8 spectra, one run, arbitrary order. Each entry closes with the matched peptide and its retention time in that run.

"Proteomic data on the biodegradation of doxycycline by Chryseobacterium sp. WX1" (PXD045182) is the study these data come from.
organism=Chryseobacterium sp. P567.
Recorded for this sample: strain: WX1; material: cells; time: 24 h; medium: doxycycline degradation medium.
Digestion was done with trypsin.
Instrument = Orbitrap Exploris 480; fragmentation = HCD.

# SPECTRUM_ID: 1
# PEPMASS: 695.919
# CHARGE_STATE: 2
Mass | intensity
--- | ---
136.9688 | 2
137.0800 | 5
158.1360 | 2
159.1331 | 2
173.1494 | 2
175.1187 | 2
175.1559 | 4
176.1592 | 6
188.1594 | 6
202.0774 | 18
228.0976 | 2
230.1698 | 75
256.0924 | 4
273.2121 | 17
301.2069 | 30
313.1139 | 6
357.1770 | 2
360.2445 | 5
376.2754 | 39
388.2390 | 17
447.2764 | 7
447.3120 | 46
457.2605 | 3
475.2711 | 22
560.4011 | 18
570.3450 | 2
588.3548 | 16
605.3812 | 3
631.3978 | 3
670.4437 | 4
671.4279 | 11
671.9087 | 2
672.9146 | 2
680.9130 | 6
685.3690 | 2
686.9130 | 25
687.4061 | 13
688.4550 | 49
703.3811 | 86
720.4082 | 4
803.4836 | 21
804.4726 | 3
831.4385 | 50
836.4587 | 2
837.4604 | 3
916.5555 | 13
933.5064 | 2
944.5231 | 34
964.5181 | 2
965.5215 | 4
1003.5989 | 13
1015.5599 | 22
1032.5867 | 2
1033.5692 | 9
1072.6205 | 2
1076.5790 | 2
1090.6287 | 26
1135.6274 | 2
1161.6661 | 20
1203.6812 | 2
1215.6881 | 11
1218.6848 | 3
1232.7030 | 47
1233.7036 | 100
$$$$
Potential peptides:
* [TMT6plex]-ASSLDQIAK[TMT6plex], confident
Peaks accounted for:
y1 +K[TMT6plex]	376.2754
y2 +A	447.3120
y3 +I	560.4011
y4 +Q	688.4550
y5 +D	803.4836
y7 +SL	1003.5989
y8 +S	1090.6287
b1 +[TMT6plex]-A	301.2069
b2 +S	388.2390
b3 +S	475.2711
b4 +L	588.3548
b5 +D	703.3811
b6 +Q	831.4385
b7 +I	944.5231
b8 +A	1015.5599
y4-H2O	670.4437
y4-NH3	671.4279
y8-H2O	1072.6205
b3-H2O	457.2605
b4-H2O	570.3450
b5-H2O	685.3690
a1	273.2121
a2	360.2445
a3	447.2764
prec-H2O++	686.9130
prec-NH3++	687.4061
int. LDQ	357.1770
tag ion	230.1698
Recorded at 27.0 min

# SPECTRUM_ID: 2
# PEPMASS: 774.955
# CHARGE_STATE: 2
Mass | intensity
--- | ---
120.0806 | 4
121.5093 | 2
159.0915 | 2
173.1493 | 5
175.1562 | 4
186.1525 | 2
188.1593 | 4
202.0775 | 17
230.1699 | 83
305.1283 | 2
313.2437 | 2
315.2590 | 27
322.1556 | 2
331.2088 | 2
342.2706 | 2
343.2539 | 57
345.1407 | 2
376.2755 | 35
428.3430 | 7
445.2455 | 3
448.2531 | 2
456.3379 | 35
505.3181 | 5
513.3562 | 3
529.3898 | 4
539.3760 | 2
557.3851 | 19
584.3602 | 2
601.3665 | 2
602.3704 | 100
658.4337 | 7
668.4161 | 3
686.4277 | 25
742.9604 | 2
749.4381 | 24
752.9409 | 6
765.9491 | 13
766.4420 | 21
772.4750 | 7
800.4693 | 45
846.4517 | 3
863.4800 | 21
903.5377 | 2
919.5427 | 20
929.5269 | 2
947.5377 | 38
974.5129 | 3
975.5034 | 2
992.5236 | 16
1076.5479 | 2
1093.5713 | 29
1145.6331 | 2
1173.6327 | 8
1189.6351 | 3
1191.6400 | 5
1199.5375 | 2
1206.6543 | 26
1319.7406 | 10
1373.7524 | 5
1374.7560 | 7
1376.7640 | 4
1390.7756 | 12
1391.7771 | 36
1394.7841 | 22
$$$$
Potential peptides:
* [TMT6plex]-LLTENFPEK[TMT6plex], confident
Peaks accounted for:
y1 +K[TMT6plex]	376.2755
y2 +E	505.3181
y3 +P	602.3704
y4 +F	749.4381
y5 +N	863.4800
y6 +E	992.5236
y7 +T	1093.5713
y8 +L	1206.6543
b1 +[TMT6plex]-L	343.2539
b2 +L	456.3379
b3 +T	557.3851
b4 +E	686.4277
b5 +N	800.4693
b6 +F	947.5377
b8 +PE	1173.6327
y3-H2O	584.3602
y5-NH3	846.4517
y6-H2O	974.5129
y6-NH3	975.5034
y7-NH3	1076.5479
y8-NH3	1189.6351
b3-H2O	539.3760
b4-H2O	668.4161
b6-H2O	929.5269
a1	315.2590
a2	428.3430
a3	529.3898
a4	658.4337
a5	772.4750
a6	919.5427
a8	1145.6331
prec-H2O++	765.9491
prec-NH3++	766.4420
int. TEN	345.1407
immonium F	120.0806
tag ion	230.1699
Recorded at 35.0 min

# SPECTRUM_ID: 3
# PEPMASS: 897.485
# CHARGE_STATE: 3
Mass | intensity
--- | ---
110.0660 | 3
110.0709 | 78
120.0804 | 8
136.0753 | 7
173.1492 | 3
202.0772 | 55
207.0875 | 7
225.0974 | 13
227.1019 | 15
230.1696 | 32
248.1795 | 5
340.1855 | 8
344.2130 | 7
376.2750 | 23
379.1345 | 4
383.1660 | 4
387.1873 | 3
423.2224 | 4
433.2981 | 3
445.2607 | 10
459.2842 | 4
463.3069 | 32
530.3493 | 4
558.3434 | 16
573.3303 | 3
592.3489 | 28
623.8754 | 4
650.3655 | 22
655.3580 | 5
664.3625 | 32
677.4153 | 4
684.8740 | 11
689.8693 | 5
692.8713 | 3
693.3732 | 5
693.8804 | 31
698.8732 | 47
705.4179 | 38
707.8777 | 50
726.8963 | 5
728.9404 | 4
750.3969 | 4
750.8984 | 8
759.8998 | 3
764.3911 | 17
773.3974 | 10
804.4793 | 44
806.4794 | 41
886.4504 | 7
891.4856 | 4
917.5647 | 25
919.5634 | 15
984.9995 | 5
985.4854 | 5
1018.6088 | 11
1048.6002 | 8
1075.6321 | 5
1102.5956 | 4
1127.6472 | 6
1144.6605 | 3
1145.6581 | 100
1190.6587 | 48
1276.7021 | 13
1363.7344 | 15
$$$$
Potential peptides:
* [TMT6plex]-NTIFVITGDHSMPEITLESK[TMT6plex], confident
Peaks accounted for:
y1 +K[TMT6plex]	376.2750
y2 +S	463.3069
y3 +E	592.3489
y5 +TL	806.4794
y6 +I	919.5634
y7 +E	1048.6002
y8 +P	1145.6581
y8++	573.3303
y9 +M	1276.7021
y10 +S	1363.7344
y11++ +H	750.8984
b1 +[TMT6plex]-N	344.2130
b2 +T	445.2607
b3 +I	558.3434
b4 +F	705.4179
b5 +V	804.4793
b6 +I	917.5647
b7 +T	1018.6088
b8 +G	1075.6321
b9 +D	1190.6587
b10++ +H	664.3625
b11++ +S	707.8777
b12++ +M	773.3974
b14++ +PE	886.4504
y8-H2O	1127.6472
b10-H2O++	655.3580
b11-H2O++	698.8732
b12-H2O++	764.3911
b16-NH3++	984.9995
a3	530.3493
a4	677.4153
prec-H2O+++	891.4856
int. HS-H2O	207.0875
int. HS	225.0974
int. PE	227.1019
int. PEI	340.1855
int. ITGD	387.1873
immonium H	110.0709
immonium F	120.0804
tag ion	230.1696
Recorded at 40.7 min

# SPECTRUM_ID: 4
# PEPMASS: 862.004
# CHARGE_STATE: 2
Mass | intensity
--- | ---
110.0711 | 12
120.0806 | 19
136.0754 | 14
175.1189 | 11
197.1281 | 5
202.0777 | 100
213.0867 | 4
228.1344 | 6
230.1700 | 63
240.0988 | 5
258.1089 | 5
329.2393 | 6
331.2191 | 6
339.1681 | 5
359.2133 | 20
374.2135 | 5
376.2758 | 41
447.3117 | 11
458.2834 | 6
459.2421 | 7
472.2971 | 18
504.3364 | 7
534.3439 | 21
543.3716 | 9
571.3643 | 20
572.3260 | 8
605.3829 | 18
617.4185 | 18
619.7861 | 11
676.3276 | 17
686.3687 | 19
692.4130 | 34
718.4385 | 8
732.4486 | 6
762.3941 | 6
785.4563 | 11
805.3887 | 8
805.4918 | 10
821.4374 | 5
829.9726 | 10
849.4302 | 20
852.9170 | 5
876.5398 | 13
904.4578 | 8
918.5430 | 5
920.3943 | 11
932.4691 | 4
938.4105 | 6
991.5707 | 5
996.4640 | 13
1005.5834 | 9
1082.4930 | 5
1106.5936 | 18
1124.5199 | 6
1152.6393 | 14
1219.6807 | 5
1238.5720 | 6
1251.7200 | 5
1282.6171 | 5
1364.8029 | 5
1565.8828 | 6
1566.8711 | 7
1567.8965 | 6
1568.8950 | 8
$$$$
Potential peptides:
* [TMT6plex]-EIVFSSVDIQK[TMT6plex], confident
Peaks accounted for:
y1 +K[TMT6plex]	376.2758
y2 +Q	504.3364
y3 +I	617.4185
y4 +D	732.4486
y6 +SV	918.5430
y7 +S	1005.5834
y8 +F	1152.6393
y9 +V	1251.7200
y10 +I	1364.8029
b1 +[TMT6plex]-E	359.2133
b2 +I	472.2971
b3 +V	571.3643
b4 +F	718.4385
b7 +SSV	991.5707
b8 +D	1106.5936
b9 +I	1219.6807
a1	331.2191
a3	543.3716
immonium F	120.0806
tag ion	230.1700
Recorded at 37.1 min

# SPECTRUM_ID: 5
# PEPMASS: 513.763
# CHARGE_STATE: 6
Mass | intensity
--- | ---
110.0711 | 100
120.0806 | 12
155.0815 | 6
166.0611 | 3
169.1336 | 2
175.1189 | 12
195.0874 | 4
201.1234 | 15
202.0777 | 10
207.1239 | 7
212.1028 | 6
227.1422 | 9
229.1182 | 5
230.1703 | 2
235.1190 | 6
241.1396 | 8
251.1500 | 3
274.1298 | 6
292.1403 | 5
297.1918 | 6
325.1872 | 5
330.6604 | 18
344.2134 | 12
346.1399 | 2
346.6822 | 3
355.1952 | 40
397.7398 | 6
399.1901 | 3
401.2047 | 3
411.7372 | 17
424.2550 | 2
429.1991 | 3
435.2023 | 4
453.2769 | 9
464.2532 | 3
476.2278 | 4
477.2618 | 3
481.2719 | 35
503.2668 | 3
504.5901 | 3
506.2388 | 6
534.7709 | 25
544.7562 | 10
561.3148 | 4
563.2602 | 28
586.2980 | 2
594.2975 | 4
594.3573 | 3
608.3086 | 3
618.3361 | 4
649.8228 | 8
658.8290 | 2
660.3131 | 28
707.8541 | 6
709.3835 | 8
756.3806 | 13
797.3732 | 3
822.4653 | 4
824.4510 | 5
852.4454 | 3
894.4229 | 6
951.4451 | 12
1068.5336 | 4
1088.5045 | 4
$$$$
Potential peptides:
* [TMT6plex]-NHIDLMDFTLHPGGIVHGPHPGAMER, confident
Peaks accounted for:
y1 +R	175.1189
y3 +ME	435.2023
y4 +A	506.2388
y5 +G	563.2602
y6 +P	660.3131
y6++	330.6604
y7 +H	797.3732
y7++	399.1901
y8 +P	894.4229
y9 +G	951.4451
y9++	476.2278
y10 +H	1088.5045
y10++	544.7562
y14++	707.8541
y15++ +P	756.3806
y15+++	504.5901
b1 +[TMT6plex]-N	344.2134
b2 +H	481.2719
b2++	241.1396
b3 +I	594.3573
b4 +D	709.3835
b4++	355.1952
b5 +L	822.4653
b5++	411.7372
b6++ +M	477.2618
b7 +D	1068.5336
b7++	534.7709
b8++ +F	608.3086
b9++ +T	658.8290
b4-NH3++	346.6822
b9-H2O++	649.8228
a2	453.2769
int. PG	155.0815
int. HG	195.0874
int. ID-CO	201.1234
int. HP-CO	207.1239
int. PGG	212.1028
int. ID	229.1182
int. HP	235.1190
int. HI	251.1500
int. HPG	292.1403
int. PGGI	325.1872
int. PGGIV	424.2550
int. HGPH	429.1991
int. PGGIVH	561.3148
immonium H	110.0711
immonium F	120.0806
tag ion	230.1703
Recorded at 33.8 min

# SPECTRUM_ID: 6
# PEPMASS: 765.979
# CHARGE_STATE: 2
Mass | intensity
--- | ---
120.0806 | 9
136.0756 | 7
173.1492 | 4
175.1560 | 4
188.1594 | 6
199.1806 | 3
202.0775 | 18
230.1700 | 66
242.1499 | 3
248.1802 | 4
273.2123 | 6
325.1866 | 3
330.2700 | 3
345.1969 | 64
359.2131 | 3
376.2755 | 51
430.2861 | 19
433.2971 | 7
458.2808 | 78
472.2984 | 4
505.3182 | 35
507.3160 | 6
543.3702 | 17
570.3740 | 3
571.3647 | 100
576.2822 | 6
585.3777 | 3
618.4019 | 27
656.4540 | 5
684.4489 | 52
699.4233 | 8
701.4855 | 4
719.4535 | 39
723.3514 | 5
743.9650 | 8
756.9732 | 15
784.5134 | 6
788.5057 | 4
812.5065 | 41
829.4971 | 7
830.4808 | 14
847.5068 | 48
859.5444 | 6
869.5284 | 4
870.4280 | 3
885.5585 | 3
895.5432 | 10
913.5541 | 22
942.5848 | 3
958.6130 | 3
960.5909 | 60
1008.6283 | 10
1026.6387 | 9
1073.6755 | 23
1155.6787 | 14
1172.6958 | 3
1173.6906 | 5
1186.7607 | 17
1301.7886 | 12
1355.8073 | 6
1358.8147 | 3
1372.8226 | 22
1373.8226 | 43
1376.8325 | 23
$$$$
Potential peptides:
* [TMT6plex]-DLIIQTIEK[TMT6plex], confident
Peaks accounted for:
y1 +K[TMT6plex]	376.2755
y2 +E	505.3182
y3 +I	618.4019
y4 +T	719.4535
y5 +Q	847.5068
y6 +I	960.5909
y7 +I	1073.6755
y8 +L	1186.7607
b1 +[TMT6plex]-D	345.1969
b2 +L	458.2808
b3 +I	571.3647
b4 +I	684.4489
b5 +Q	812.5065
b6 +T	913.5541
b7 +I	1026.6387
b8 +E	1155.6787
y5-H2O	829.4971
y5-NH3	830.4808
y6-H2O	942.5848
b6-H2O	895.5432
b7-H2O	1008.6283
a2	430.2861
a3	543.3702
a4	656.4540
a5	784.5134
a6	885.5585
prec-H2O++	756.9732
int. IQ	242.1499
tag ion	230.1700
Recorded at 37.6 min

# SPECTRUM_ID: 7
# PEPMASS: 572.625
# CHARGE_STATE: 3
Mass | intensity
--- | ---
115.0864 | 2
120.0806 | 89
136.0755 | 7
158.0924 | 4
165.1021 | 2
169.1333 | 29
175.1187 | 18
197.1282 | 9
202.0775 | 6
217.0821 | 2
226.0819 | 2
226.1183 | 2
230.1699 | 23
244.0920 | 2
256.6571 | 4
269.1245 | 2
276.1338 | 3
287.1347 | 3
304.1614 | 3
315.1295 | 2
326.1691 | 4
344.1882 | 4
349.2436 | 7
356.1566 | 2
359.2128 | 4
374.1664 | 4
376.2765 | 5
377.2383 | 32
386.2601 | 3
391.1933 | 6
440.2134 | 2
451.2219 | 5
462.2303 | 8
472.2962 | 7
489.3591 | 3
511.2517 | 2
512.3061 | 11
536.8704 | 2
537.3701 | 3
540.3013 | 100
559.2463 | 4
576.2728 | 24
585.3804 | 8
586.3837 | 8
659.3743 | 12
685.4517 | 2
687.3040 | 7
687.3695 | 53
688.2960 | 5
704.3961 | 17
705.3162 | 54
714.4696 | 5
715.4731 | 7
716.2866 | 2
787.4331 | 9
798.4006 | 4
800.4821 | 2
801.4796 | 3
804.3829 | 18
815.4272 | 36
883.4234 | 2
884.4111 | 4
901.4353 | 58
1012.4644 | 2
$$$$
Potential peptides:
* [TMT6plex]-FYFQPVENASER, confident
Peaks accounted for:
y1 +R	175.1187
y2 +E	304.1614
y3 +S	391.1933
y4 +A	462.2303
y5 +N	576.2728
y6 +E	705.3162
y7 +V	804.3829
y8 +P	901.4353
y8++	451.2219
b1 +[TMT6plex]-F	377.2383
b2 +Y	540.3013
b3 +F	687.3695
b4 +Q	815.4272
y1-NH3	158.0924
y2-NH3	287.1347
y3-NH3	374.1664
y5-NH3	559.2463
y6-H2O	687.3040
y8-H2O	883.4234
y8-NH3	884.4111
y9-NH3	1012.4644
b4-NH3	798.4006
a1	349.2436
a2	512.3061
a3	659.3743
a4	787.4331
int. PV-CO	169.1333
int. PV	197.1282
int. SE	217.0821
int. EN-H2O	226.0819
int. QP	226.1183
int. EN	244.0920
int. FQ	276.1338
int. ENA	315.1295
int. PVE	326.1691
int. PVEN	440.2134
int. PVENA	511.2517
immonium F	120.0806
immonium Y	136.0755
tag ion	230.1699
Recorded at 34.2 min

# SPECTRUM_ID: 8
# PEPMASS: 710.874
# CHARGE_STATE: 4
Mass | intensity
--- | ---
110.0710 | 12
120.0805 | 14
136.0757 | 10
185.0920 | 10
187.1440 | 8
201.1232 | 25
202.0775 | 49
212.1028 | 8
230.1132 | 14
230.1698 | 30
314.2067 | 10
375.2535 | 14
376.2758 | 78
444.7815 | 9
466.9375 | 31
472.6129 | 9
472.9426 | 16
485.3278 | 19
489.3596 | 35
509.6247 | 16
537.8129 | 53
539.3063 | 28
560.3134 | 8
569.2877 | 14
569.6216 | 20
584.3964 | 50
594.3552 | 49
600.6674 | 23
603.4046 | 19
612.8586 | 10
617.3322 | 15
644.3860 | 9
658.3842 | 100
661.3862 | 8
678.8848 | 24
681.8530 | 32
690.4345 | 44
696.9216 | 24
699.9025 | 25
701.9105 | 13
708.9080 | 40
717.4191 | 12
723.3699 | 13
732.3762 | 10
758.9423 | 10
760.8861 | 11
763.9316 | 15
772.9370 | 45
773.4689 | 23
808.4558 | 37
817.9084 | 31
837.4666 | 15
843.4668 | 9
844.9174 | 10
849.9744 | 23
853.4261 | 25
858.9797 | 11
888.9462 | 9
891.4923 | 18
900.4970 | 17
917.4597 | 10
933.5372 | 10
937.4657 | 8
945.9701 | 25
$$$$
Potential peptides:
* [TMT6plex]-AIAVPHDWNETGNAAGGIM[Oxidation]SNIK[TMT6plex], confident
Peaks accounted for:
y1 +K[TMT6plex]	376.2758
y2 +I	489.3596
y3 +N	603.4046
y4 +S	690.4345
y5 +M[Oxidation]	837.4666
b3 +[TMT6plex]-AIA	485.3278
b4 +V	584.3964
b7 +PHD	933.5372
b8++ +W	560.3134
b9++ +N	617.3322
b10++ +E	681.8530
b11++ +T	732.3762
b12++ +G	760.8861
b13++ +N	817.9084
b14++ +A	853.4261
b15++ +A	888.9462
b16++ +G	917.4597
b17++ +G	945.9701
y5-CH4SO	773.4689
b11-H2O++	723.3699
b14-NH3++	844.9174
immonium H	110.0710
tag ion	230.1698
Recorded at 32.8 min